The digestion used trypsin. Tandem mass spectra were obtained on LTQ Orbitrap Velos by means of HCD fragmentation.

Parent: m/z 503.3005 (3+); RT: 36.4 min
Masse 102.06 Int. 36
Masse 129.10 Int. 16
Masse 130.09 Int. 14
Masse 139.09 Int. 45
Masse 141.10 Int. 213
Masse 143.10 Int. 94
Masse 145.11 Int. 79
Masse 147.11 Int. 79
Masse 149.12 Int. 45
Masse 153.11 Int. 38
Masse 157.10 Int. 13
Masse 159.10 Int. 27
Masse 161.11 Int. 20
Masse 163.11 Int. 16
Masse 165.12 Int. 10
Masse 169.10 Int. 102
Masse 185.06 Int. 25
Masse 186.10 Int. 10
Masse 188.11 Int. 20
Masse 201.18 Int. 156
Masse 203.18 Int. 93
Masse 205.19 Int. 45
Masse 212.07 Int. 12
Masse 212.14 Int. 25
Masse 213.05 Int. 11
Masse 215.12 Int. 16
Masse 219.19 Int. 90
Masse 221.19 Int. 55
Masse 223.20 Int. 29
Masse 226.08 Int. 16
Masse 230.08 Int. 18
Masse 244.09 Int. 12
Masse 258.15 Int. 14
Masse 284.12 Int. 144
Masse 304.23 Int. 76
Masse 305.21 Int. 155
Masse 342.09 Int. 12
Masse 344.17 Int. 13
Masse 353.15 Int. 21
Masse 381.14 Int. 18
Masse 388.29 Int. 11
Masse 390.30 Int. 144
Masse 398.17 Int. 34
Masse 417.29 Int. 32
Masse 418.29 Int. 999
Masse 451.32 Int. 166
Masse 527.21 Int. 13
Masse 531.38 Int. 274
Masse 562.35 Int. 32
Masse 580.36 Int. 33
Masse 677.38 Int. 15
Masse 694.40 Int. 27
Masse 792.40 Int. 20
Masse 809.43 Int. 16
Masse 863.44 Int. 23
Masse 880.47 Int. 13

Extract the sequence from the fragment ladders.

Since the precursor at m/z 503.3005 has charge 3+, its neutral mass is 1506.880 Da.

y series, read from the C-terminus, beginning at water plus a proton (19.018):
y1 451.32: +432.30 = K(+304.21)
y2 580.36: +129.04 = E
y3 694.40: +114.04 = N
y4 809.43: +115.03 = D
y5 880.47: +71.04 = A
How far from the last y ion to MH+? 627.42 = an unread stretch

b ions read from the N-terminal end; the starting point is a proton (1.007):
b1 418.29: +417.28 = L/I with the terminal +304.21
b2 531.38: +113.09 = L/I

Across the two ladders, b 531.38 to the complement of y 880.47: 97.04 = P

Spectrum assigned to [iTRAQ8plex]-LIPADNEK[iTRAQ8plex] (calc. 1506.887 Da). These steps cannot tell L from I.

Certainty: 0.99
Peak annotations: b(1) = 418.29; b(2) = 531.38; internal-PA-CO = 141.10; y(1) = 451.32; intact tag = 305.21; a(1) = 390.30; internal-PAD = 284.12; internal-PA = 169.10; Imm-E = 102.06; internal-PADN = 398.17; y(2) = 580.36; y(2)-H2O = 562.35; y(3) = 694.40; y(5)-NH3 = 863.44; y(4)-NH3 = 792.40; internal-DN = 230.08; internal-NE-H2O = 226.08; y(4) = 809.43; y(3)-NH3 = 677.38; internal-PADNE = 527.21; y(5) = 880.47; internal-NE = 244.09